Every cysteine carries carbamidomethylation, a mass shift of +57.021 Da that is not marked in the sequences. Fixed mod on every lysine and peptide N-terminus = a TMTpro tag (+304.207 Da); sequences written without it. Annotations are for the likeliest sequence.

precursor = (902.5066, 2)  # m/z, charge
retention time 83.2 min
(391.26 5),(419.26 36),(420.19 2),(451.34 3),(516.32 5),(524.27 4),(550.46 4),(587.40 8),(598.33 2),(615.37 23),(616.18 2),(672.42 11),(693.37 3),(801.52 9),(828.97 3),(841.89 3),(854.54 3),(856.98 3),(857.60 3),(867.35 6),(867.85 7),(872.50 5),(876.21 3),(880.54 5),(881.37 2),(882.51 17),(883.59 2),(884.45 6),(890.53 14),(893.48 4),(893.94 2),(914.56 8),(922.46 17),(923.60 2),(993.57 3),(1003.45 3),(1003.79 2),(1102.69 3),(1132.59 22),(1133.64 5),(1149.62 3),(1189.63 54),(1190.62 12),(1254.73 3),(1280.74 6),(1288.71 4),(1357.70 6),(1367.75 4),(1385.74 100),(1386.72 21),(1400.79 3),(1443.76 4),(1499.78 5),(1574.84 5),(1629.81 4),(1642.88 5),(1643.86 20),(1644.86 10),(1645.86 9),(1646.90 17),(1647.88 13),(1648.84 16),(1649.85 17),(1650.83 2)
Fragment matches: 524.27 y3+ +YWR, 922.46 y7+, 1132.59 y9+ +PL, 1189.63 y10+ +G, 1288.71 y11+ +V, 1385.74 y12+ +P, 693.37 y12++, 419.26 b1+ +N, 516.32 b2+ +P, 615.37 b3+ +V, 672.42 b4+ +G, 882.51 b6+ +PL, 1280.74 b10+, 1443.76 b11+ +Y, 1629.81 b12+ +W, 1367.75 y12-H2O+, 598.33 b3-NH3+, 1149.62 b9-H2O+, 391.26 a1+, 587.40 a3+, 854.54 a6+, 893.48 prec-H2O++, 420.19 b1+ M+1, 616.18 b3+ M+1, 883.59 b6+ M+1, 923.60 y7+ M+1, 1133.64 y9+ M+1, 1190.62 y10+ M+1, 1386.72 y12+ M+1
Proposed peptide: NPVGPLPSTIYWR
Posterior probability: 0.99
PTMs: only the fixed ones | Formula: C79[13C]7H131N19[15N]2O21 | Precursor mass error: -1.0 ppm | Explained intensity: 63% | Bonds covered: 8 of 12 | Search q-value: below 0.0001 | Source protein: Uncharacterized protein (KY5_4508, A0A291QDD8) | Location: 6-18 | Neutral mass: 1802.999 Da

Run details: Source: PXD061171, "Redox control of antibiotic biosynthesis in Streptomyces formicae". The analysed material came from Streptomyces formicae. Conditions of this sample: material: whole-cell biomass; medium: SFM agar; time: 5 days growth. Protein digestion was performed with trypsin. MS2 spectra: CID, acquired on Orbitrap Eclipse. Fragment tolerance: 0.5 m/z.